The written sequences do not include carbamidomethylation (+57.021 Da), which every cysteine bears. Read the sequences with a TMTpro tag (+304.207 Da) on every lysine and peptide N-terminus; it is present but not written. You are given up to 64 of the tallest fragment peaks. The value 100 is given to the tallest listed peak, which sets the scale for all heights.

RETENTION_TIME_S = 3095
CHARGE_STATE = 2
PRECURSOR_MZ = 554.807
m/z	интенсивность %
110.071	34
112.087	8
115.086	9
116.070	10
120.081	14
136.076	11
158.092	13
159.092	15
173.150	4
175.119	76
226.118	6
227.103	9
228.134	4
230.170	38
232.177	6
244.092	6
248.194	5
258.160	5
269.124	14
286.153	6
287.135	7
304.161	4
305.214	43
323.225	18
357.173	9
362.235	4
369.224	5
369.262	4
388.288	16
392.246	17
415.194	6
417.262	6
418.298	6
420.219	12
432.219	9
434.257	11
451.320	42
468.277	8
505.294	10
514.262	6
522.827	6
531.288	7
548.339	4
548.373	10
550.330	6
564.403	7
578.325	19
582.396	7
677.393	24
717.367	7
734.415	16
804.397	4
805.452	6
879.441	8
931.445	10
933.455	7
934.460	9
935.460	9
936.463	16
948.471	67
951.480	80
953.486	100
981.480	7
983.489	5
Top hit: SWVGAER, 99%
Calculated mass: 1107.5997 Da | Matched intensity: 31% | Bond coverage: 6 of 6 | Protein: UPF0696 protein C11orf68 homolog (Bles03, Q8VD62) | Location: 36-42 | Species: Mus musculus | Observed mass: 1107.599 Da
Peaks accounted for: 112.087 R-NH3 immonium | 158.092 y1-NH3 | 159.092 W immonium | 175.119 y1 | 228.134 internal VGA | 286.153 y2-H2O | 287.135 y2-NH3 | 304.161 y2 | 305.214 whole tag | 392.246 b1 | 415.194 y4-NH3 | 432.219 y4 | 514.262 y5-NH3 | 531.288 y5 | 550.330 a2 | 578.325 b2 | 677.393 b3 | 717.367 y6 | 734.415 b4 | 805.452 b5

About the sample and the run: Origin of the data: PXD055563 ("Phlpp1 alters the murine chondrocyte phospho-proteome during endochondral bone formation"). Organism of origin: Mus musculus. The sample: material: chondrocytes; extract: total protein (unenriched); fraction: 04. Cleavage enzyme: trypsin. Analysis was carried out on Orbitrap Fusion Lumos.